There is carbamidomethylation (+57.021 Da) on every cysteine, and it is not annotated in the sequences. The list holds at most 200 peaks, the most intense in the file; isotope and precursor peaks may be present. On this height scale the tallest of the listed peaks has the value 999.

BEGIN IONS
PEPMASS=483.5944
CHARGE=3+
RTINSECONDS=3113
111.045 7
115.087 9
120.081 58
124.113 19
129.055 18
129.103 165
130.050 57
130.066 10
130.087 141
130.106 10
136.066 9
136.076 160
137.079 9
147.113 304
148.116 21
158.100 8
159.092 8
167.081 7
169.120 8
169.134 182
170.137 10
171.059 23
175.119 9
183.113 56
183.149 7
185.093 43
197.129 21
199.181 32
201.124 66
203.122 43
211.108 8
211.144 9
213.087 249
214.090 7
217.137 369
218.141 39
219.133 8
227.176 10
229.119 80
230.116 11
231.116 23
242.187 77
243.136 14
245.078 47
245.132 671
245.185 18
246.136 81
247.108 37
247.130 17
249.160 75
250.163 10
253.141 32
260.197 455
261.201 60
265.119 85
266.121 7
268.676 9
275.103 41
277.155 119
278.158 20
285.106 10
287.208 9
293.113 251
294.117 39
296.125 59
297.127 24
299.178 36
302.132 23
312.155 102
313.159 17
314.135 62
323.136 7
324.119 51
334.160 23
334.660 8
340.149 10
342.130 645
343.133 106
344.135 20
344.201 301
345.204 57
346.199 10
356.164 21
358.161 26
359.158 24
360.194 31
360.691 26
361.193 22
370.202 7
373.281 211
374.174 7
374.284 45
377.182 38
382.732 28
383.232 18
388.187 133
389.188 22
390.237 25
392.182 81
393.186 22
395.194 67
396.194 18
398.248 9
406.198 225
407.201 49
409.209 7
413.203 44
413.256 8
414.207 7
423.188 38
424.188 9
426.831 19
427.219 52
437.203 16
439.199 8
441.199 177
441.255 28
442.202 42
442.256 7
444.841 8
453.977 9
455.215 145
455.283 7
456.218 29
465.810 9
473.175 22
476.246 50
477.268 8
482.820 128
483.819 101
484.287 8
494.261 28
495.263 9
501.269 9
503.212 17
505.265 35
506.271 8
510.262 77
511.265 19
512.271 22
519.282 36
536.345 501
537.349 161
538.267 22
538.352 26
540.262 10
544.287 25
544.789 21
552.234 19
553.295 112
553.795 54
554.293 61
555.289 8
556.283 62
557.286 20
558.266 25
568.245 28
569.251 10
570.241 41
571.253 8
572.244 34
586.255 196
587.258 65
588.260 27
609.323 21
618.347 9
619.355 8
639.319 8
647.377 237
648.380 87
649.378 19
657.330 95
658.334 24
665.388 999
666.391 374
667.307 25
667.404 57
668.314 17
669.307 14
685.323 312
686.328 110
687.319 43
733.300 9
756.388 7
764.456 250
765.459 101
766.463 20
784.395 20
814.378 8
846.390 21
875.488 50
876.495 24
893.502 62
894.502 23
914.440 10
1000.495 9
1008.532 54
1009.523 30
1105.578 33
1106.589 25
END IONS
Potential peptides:
- IMVPDEVEYLLK	99%
Theoretical neutral mass: 1447.7633 Da
Precursor error: -1.3 ppm
Matched intensity: 80%
Bonds covered: 10 of 11
Protein's organism: Homo sapiens
Peak assignments: y1-H2O = 129.103, y1-NH3 = 130.087, Y immonium = 136.076, Y immonium 13C = 137.079, y1 = 147.113, y1 13C = 148.116, VP-CO internal = 169.134, VP-CO internal 13C = 170.137, PD-CO internal = 185.093, VP internal = 197.129, LL-CO internal = 199.181, EV-CO internal = 201.124, MV-CO internal = 203.122, EV-H2O internal = 211.108, PD internal = 213.087, PD internal 13C = 214.090, a2 = 217.137, a2 13C = 218.141, LL internal = 227.176, EV internal = 229.119, MV internal = 231.116, y2-H2O = 242.187, DE internal = 245.078, b2 = 245.132, b2 13C = 246.136, YL-CO internal = 249.160, YL-CO internal 13C = 250.163, y2 = 260.197, y2 13C = 261.201, EY-CO internal = 265.119, EY-CO internal 13C = 266.121, y4++ = 268.676, EY-H2O internal = 275.103, YL internal = 277.155, YL internal 13C = 278.158, EY internal = 293.113, EY internal 13C = 294.117, VPD internal = 312.155, VPD internal 13C = 313.159, PDE-H2O internal = 324.119, EVE-H2O internal = 340.149, PDE internal = 342.130, PDE internal 13C = 343.133, PDE internal 13C2 = 344.135, b3 = 344.201, b3 13C = 345.204, EVE internal = 358.161, y3 = 373.281, VEY-H2O internal = 374.174, y3 13C = 374.284, y6++ = 382.732, y6++ 13C = 383.232, EYL-H2O internal = 388.187, EYL-H2O internal 13C = 389.188, YLL internal = 390.237, VEY internal = 392.182, VEY internal 13C = 393.186, EYL internal = 406.198, EYL internal 13C = 407.201, a4 = 413.256, VPDE internal = 441.199, b4 = 441.255, VPDE internal 13C = 442.202, b4 13C = 442.256, VEYL internal = 505.265, VEYL internal 13C = 506.271, EYLL internal = 519.282, y4 = 536.345, y4 13C = 537.349, b5-H2O = 538.267, y4 13C2 = 538.352, y9-H2O++ = 544.287, y9-H2O++ 13C = 544.789, y9++ = 553.295, y9++ 13C = 553.795, y9++ 13C2 = 554.293, b5 = 556.283, b5 13C = 557.286, PDEVE internal = 570.241, y5-H2O = 647.377, y5-H2O 13C = 648.380, y5-H2O 13C2 = 649.378, a6 = 657.330, a6 13C = 658.334, y5 = 665.388, y5 13C = 666.391, b6-H2O = 667.307, b6-H2O 13C = 668.314, b6 = 685.323, b6 13C = 686.328, y6 = 764.456, y6 13C = 765.459, y6 13C2 = 766.463, b7 = 784.395, y7-H2O = 875.488, y7-H2O 13C = 876.495, y7 = 893.502, y7 13C = 894.502, y8 = 1008.532, y9 = 1105.578, y9 13C = 1106.589

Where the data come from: This sample is of Homo sapiens origin. Fragment ions were generated by HCD.